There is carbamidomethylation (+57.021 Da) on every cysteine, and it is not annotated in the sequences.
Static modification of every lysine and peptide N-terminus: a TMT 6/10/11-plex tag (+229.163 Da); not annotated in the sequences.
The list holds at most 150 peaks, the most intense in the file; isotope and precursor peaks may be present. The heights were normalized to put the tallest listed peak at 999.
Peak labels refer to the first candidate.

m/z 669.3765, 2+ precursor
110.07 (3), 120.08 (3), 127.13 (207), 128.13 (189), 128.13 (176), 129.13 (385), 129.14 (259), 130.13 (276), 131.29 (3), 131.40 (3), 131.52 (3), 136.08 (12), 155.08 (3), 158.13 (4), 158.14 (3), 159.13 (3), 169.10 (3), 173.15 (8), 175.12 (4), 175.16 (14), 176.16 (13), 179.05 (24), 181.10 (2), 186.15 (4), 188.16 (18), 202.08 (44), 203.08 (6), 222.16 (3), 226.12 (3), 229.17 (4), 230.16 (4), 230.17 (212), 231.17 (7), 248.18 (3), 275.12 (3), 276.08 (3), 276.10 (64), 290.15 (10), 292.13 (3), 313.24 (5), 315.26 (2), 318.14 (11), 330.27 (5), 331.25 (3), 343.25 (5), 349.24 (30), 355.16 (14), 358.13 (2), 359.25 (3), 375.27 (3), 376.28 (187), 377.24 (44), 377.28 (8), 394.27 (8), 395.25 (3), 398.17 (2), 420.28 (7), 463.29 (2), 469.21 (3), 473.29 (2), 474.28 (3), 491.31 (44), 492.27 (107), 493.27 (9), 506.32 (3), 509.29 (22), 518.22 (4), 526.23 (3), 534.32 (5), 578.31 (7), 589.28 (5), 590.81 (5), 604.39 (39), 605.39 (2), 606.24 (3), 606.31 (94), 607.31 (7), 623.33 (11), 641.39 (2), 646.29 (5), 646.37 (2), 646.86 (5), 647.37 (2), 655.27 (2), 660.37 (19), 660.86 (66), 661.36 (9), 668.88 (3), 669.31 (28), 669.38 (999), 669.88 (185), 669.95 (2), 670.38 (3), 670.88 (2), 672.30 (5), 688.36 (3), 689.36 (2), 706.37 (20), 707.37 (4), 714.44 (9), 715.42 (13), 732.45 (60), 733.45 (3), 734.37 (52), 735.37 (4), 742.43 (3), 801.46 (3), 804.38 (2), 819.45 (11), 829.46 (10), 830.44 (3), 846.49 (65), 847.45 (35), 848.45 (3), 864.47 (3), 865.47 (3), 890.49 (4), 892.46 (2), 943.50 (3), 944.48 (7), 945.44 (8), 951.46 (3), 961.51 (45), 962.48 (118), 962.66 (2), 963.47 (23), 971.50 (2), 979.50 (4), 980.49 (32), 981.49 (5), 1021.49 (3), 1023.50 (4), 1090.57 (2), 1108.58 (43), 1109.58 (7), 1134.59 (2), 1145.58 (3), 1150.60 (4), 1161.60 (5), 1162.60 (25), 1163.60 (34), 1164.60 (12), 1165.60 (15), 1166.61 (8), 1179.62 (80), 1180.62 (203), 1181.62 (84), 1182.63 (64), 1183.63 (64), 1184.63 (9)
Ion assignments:
376.28: y1 +K
491.31: y2 +D
604.39: y3 +L
732.45: y4 +Q
846.49: y5 +N
961.51: y6 +N(deam)
377.24: b1 +F
492.27: b2 +N(deam)
606.31: b3 +N
734.37: b4 +Q
847.45: b5 +L
962.48: b6 +D
359.25: y1-NH3
473.29: y2-H2O
474.28: y2-NH3
714.44: y4-H2O
715.42: y4-NH3
829.46: y5-NH3
943.50: y6-H2O
589.28: b3-NH3
945.44: b6-NH3
349.24: a1
578.31: a3
706.37: a4
819.45: a5
660.37: parent-H2O++
660.86: parent-NH3++
669.38: parent++
358.13: int(N(deam)NQ)
120.08: imm. F
230.17: intact tag
127.13: reporter ion
128.13: reporter ion
128.13: reporter ion
129.13: reporter ion
129.14: reporter ion
130.13: reporter ion
231.17: intact tag isotope
377.28: y1 isotope
493.27: b2 isotope
605.39: y3 isotope
607.31: b3 isotope
661.36: parent-NH3++ isotope
669.88: parent++ isotope
670.38: parent++ 2nd isotope
670.88: parent++ 3rd isotope
707.37: a4 isotope
733.45: y4 isotope
735.37: b4 isotope
848.45: b5 isotope
963.47: b6 isotope
Candidates, best first: {"FN(deam)NQLDK": "near certain"}
Modifications: deamidation on N2; Calculated monoisotopic mass: 1336.7393 Da; Precursor error: -0.6 ppm; Matched intensity: 77%; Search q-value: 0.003; Observed mass: 1336.738 Da

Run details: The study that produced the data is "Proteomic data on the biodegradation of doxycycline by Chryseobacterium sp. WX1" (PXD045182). Origin (species): Chryseobacterium sp. P567. Recorded for this sample: strain: WX1; material: cells; time: 24 h; medium: doxycycline degradation medium. Proteins were proteolysed with trypsin. These are HCD spectra acquired on Orbitrap Exploris 480.